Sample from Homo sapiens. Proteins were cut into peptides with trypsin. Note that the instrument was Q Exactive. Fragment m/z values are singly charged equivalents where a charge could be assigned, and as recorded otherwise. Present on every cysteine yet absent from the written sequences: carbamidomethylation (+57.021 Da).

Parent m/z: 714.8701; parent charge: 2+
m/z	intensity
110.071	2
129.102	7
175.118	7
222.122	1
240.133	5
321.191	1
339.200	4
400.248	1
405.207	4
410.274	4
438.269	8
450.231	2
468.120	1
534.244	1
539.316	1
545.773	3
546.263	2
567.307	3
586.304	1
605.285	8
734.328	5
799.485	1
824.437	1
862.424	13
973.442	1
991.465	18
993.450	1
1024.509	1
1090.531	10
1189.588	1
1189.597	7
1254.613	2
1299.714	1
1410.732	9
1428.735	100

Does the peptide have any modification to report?
Yes, the following: cyclisation to pyroglutamate on the N-terminus.

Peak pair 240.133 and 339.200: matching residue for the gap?
For a gap of 99.067, the match is valine (V), with residue mass 99.068.

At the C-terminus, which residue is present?
R = arginine.

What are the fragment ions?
{"y1 +R": 175.118, "y3 +TE": 405.207, "y4 +E": 534.244, "y5 +A": 605.285, "y6 +E": 734.328, "y7 +K": 862.424, "y8 +E": 991.465, "y9 +V": 1090.531, "y9++": 545.773, "y10 +V": 1189.597, "b2 +[-17.0265]-QK": 240.133, "b3 +V": 339.200, "b4 +V": 438.269, "b5 +E": 567.307, "b7 +KE": 824.437, "b11": 1254.613, "y10-H2O++": 586.304, "b2-H2O": 222.122, "b3-H2O": 321.191, "a4": 410.274, "a5": 539.316}

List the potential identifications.
[-17.0265]-QKVVEKEAETER (0.99)

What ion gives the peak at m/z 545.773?
m/z: 545.773 | Ion: y9++ | Description: the last 9 residues (VEKEAETER), charge 2+

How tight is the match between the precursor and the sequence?
The deviation from the calculated m/z of 714.8701 is 0.0 ppm.

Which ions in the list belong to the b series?
b2, b3, b4, b5, b7 and b11.